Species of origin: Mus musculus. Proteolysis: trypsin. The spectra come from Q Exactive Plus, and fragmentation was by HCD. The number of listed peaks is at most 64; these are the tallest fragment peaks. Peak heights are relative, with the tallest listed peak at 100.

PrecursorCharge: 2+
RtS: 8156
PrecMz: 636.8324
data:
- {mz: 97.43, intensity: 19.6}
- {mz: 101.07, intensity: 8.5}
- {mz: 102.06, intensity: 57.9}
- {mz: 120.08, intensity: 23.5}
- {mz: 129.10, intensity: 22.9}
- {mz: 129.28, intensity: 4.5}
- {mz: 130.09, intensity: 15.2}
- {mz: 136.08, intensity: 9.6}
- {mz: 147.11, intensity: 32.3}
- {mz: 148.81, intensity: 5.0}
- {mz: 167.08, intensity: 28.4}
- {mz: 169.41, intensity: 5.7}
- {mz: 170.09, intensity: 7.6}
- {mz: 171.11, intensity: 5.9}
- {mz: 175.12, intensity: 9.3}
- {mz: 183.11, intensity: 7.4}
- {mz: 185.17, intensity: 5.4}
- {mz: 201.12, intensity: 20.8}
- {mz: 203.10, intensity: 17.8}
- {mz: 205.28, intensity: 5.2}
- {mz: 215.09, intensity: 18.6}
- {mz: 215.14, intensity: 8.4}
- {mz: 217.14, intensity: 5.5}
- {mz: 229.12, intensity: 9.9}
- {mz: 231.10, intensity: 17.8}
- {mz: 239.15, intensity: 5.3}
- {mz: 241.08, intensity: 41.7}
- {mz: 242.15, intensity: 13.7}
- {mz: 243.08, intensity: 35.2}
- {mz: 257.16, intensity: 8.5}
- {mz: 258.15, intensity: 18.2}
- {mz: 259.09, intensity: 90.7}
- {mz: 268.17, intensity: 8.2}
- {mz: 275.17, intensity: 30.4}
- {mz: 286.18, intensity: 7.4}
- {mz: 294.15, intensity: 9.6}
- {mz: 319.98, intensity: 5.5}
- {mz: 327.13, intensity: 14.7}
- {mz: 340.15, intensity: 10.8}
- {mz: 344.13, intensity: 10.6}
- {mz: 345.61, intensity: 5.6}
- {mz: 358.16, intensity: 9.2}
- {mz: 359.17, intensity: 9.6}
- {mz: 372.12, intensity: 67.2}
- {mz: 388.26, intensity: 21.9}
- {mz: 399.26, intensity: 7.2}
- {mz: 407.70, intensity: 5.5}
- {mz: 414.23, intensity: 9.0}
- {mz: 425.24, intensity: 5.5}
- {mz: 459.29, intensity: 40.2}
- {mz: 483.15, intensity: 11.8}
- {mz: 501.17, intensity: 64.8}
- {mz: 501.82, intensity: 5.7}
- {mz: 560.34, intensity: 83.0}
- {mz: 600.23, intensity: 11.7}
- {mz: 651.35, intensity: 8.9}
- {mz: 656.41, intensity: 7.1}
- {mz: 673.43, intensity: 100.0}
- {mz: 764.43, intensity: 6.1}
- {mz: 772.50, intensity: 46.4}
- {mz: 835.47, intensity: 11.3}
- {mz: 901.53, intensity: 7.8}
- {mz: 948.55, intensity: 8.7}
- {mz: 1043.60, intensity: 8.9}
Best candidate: [-17.0265]-QMEEVLTALQK (0.99)
PTMs: cyclisation to pyroglutamate on the N-terminus | Formula: C55H93N13O19S | Calculated mass: 1271.6431 Da | Share of listed intensity explained: 78% | Protein: Protein Mis18-alpha (Mis18a, Q9CZJ6) | Taxon: Mus musculus | Precursor neutral mass: 1271.650 Da | Residues the ladder does not order: Q1-M2
Labelled peaks: 101.07 Q immonium, 102.06 E immonium, 129.10 y_1-H2O, 130.09 y_1-NH3, 147.11 y_1, 201.12 int. EV-CO, 215.09 a_2, 215.14 int. LT, 229.12 int. EV, 231.10 int. EE-CO, 241.08 int. EE-H2O, 242.15 int. LQ, 243.08 b_2, 257.16 y_2-H2O, 258.15 y_2-NH3, 259.09 int. EE, 268.17 int. LTA-H2O, 275.17 y_2, 286.18 int. LTA, 340.15 int. EEV-H2O, 344.13 a_3, 358.16 int. EEV, 372.12 b_3, 388.26 y_3, 399.26 int. LTAL, 414.23 int. TALQ, 459.29 y_4, 483.15 b_4-H2O, 501.17 b_4, 560.34 y_5, 600.23 b_5, 673.43 y_6, 772.50 y_7, 901.53 y_8